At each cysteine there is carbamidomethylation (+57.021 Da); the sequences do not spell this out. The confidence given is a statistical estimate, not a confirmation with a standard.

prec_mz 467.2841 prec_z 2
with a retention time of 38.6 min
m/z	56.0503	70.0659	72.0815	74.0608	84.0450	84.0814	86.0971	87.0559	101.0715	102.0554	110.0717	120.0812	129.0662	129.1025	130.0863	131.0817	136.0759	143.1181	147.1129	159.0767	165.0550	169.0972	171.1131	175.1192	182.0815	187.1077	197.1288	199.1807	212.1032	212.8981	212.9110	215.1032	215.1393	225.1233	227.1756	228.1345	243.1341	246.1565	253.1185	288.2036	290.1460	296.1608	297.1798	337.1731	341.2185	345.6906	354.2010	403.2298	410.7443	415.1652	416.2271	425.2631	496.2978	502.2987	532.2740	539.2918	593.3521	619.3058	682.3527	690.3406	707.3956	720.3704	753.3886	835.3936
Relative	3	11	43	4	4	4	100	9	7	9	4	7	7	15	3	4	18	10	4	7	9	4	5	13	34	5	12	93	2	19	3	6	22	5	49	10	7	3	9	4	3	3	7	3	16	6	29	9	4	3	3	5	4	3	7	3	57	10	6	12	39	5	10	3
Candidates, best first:
1. LINPAHLR (confidence 99%)
Modified residues: none; Molecular formula: C42H72N14O10; Calculated mass: 932.5556 Da; Backbone bonds with an ion: 7 of 7; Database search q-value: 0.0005; Protein: Phosphoglycerate mutase (CNAG_05892, J9VP01); Position in protein: 54-61; Neutral mass: 932.554 Da; Order not fixed by the main ion series: none
What each peak is:
| m/z | ion |
|---|---|
| 70.0659 | immonium P |
| 86.0971 | immonium L/I |
| 87.0559 | immonium N |
| 110.0717 | immonium H |
| 169.0972 | int(PA) |
| 175.1192 | y1 |
| 199.1807 | a2 |
| 212.1032 | int(NP) |
| 227.1756 | b2 |
| 228.1345 | int(IN) |
| 288.2036 | y2 |
| 297.1798 | y5++ |
| 341.2185 | b3 |
| 345.6906 | y6-NH3++ |
| 354.2010 | y6++ |
| 410.7443 | y7++ |
| 425.2631 | y3 |
| 496.2978 | y4 |
| 593.3521 | y5 |
| 707.3956 | y6 |

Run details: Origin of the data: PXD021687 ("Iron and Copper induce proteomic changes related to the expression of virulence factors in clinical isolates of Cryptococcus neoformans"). The origin of the sample is Cryptococcus neoformans VNI. Experimental condition: strain: clinical isolate 2807 (VNI); material: cytoplasmic protein extract of yeast cells; medium: minimal medium. Protease for the digest: trypsin. The measurements were made on Q Exactive HF.